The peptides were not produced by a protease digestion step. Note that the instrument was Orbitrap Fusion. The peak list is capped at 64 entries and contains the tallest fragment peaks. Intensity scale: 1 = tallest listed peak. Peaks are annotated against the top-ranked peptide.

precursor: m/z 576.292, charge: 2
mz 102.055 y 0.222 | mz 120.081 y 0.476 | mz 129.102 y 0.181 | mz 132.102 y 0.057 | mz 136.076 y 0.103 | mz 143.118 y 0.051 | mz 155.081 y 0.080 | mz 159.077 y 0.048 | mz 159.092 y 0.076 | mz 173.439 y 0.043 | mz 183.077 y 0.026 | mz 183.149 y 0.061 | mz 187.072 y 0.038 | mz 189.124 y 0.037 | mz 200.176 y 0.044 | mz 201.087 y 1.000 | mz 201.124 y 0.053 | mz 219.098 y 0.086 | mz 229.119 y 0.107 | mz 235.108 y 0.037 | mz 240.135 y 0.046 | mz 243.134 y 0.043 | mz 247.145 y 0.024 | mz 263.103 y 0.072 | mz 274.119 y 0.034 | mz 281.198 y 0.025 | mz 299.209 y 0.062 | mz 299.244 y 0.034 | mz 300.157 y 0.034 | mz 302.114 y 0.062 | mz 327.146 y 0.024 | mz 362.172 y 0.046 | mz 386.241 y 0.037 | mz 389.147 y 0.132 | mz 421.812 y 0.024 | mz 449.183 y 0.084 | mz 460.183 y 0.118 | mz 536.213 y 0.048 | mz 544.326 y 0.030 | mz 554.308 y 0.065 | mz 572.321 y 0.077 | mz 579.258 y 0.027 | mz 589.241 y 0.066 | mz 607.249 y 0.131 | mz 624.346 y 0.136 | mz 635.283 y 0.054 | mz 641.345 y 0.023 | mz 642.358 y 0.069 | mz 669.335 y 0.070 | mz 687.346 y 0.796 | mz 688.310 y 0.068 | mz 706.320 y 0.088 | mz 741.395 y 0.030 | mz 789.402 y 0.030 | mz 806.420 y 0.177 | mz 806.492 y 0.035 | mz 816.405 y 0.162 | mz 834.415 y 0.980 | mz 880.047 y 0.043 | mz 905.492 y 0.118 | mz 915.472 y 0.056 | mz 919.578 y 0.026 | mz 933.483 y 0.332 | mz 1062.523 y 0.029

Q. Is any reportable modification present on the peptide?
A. Modifications to report: none.

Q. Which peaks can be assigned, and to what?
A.
- y2, 219.098
- b3, 299.209
- b4, 386.241
- b5, 572.321
- b6, 687.346
- b7, 834.415
- b8, 933.483
- b9, 1062.523
- y2-18, 201.087
- y3-18, 300.157
- b3-18, 281.198
- b5-18, 554.308
- b6-18, 669.335
- b7-18, 816.405
- b8-18, 915.472
- a2, 200.176
- a5, 544.326
- a7, 806.420
- a8, 905.492
- internal AS, 159.077
- internal VE-28, 201.124
- internal VE, 229.119
- internal DF-28, 235.108
- internal FV, 247.145
- internal DF, 263.103
- internal SW, 274.119
- internal WD, 302.114
- internal DFV, 362.172
- internal SWD, 389.147
- internal WDF, 449.183
- internal ASWD, 460.183
- internal SWDF, 536.213
- E immonium, 102.055
- F immonium, 120.081
- W immonium, 159.092

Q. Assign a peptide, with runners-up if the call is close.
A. {"KVASWDFVEA": 0.99}

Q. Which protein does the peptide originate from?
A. Mediator of RNA polymerase II transcription subunit 13 (MED13, Q9UHV7), residues 409 to 418.

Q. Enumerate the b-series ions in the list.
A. b3, b4, b5, b6, b7, b8 and b9.

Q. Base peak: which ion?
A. The annotation at m/z 201.087 is y2-18, which stands for the last 2 residues (EA), charge 1+ after loss of water.